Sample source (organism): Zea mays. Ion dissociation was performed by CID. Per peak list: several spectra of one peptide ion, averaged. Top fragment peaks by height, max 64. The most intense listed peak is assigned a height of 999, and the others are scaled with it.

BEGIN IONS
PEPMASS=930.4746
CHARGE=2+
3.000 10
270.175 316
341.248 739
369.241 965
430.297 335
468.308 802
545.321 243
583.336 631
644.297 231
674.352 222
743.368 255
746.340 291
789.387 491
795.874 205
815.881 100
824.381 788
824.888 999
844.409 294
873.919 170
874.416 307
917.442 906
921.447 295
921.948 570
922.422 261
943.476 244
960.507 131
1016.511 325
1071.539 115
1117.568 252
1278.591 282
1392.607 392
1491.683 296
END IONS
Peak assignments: y4 at 430.297, y5 at 545.321, y7 at 789.387, y8 at 917.442, y9 at 1016.511, y12 at 1392.607, y13 at 1491.683, y13++ at 746.340, y14++ at 795.874, y15++ at 824.381, y16++ at 873.919, b3 at 270.175, b4 at 369.241, b5 at 468.308, b6 at 583.336, b7 at 743.368, b8 at 844.409, b9 at 943.476, b10 at 1071.539, a4 at 341.248, prec-H2O++ at 921.447, prec-NH3++ at 921.948, y15++ isotope at 824.888, y16++ isotope at 874.416
Rank 1: IVGVVDC(cam)TVQDEDGILK, 99%
PTMs: carbamidomethylation on C7
Chemical formula: C79H134N20O29S
Calculated mass: 1858.9346 Da
Matched intensity: 88%
Bond coverage: 12 of 16
Order taken from the database: D11-E12, G14-K17